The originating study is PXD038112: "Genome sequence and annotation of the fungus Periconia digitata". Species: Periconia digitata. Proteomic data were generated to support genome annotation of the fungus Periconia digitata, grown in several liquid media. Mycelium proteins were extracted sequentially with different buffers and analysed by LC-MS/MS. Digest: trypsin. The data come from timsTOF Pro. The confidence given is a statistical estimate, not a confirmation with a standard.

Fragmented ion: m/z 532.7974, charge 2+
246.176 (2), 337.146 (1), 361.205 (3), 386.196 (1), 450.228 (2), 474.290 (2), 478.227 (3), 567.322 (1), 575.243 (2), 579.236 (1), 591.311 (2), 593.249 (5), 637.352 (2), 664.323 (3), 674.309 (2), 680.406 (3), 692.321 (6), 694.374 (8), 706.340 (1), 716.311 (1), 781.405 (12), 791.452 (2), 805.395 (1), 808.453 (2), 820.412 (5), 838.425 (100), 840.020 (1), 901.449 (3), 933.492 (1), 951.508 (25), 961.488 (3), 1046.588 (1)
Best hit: LLGSGYIDVK [99%]
Modifications: none | Mass error: -10.4 ppm | Matched intensity: 76% | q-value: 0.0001 | Source protein: Amino acid permease/ SLC12A domain-containing protein (PDIGIT_LOCUS15159, A0A9W4XSH6) | Order not fixed by the main ion series: D8-K10
Ions assigned:
y8+: 838.425
y9+: 951.508
y7+: 781.405
y6+: 694.374
y8-H2O+: 820.412
y3+: 361.205
y5+: 637.352
y4+: 474.290
b6+: 591.311
y9-H2O+: 933.492